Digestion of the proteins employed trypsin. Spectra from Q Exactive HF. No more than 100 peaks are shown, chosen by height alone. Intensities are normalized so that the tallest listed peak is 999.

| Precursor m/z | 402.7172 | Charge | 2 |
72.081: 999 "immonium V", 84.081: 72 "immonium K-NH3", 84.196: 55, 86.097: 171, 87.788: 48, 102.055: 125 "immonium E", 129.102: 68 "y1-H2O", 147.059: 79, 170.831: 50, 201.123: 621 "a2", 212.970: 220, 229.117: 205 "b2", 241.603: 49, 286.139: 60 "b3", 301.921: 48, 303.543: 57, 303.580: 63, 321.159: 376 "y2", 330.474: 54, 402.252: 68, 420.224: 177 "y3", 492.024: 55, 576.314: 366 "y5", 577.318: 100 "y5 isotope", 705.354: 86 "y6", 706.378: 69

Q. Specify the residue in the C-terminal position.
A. K = lysine.

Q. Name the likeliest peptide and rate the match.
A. VEGVVC(pam)K
How sure: 98%

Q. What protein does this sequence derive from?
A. Retinol-binding protein 1 (RBP1, P02694), residues 122 to 128.

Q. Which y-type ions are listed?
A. y2, y3, y5 and y6.

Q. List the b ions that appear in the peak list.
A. b2 and b3.